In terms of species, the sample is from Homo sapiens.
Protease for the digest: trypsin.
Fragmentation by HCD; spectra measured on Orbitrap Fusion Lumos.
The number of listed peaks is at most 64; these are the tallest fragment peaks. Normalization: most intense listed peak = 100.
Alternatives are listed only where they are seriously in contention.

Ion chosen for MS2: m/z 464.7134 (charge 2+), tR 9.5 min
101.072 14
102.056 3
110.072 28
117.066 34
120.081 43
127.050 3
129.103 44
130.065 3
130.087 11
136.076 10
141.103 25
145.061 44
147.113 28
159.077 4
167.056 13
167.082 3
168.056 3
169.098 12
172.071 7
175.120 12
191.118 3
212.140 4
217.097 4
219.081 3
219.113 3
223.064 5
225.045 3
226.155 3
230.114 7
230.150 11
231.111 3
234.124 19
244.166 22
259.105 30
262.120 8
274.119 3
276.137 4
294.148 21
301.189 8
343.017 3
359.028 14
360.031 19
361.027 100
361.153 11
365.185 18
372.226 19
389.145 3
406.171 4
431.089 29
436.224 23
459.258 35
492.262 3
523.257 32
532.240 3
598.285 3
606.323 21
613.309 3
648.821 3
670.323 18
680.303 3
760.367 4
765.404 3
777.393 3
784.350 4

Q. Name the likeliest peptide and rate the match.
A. SGNFSAAM[Oxidation]K
Posterior probability: 99%

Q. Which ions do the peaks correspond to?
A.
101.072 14 unknown
102.056 3 unknown
110.072 28 unknown
117.066 34 a2
120.081 43 Imm-F
127.050 3 b2-H2O
129.103 44 y1-H2O
130.065 3 unknown
130.087 11 y1-NH3
136.076 10 unknown
141.103 25 unknown
145.061 44 b2
147.113 28 y1
159.077 4 unknown
167.056 13 unknown
167.082 3 unknown
168.056 3 unknown
169.098 12 unknown
172.071 7 unknown
175.120 12 unknown
191.118 3 unknown
212.140 4 unknown
217.097 4 unknown
219.081 3 unknown
219.113 3 unknown
223.064 5 unknown
225.045 3 unknown
226.155 3 unknown
230.114 7 int(SAA)
230.150 11 y2-CH4SO
231.111 3 a3
234.124 19 unknown
244.166 22 unknown
259.105 30 b3
262.120 8 unknown
274.119 3 unknown
276.137 4 y2-H2O
294.148 21 y2
301.189 8 y3-CH4SO
343.017 3 unknown
359.028 14 unknown
360.031 19 unknown
361.027 100 unknown
361.153 11 unknown
365.185 18 y3
372.226 19 y4-CH4SO
389.145 3 b4-NH3
406.171 4 b4
431.089 29 unknown
436.224 23 y4
459.258 35 y5-CH4SO
492.262 3 unknown
523.257 32 y5
532.240 3 unknown
598.285 3 unknown
606.323 21 y6-CH4SO
613.309 3 unknown
648.821 3 unknown
670.323 18 y6
680.303 3 unknown
760.367 4 unknown
765.404 3 unknown
777.393 3 y8-CH4SO
784.350 4 unknown

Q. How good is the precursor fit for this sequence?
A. A theoretical m/z of 464.7133 puts the error at +0.2 ppm.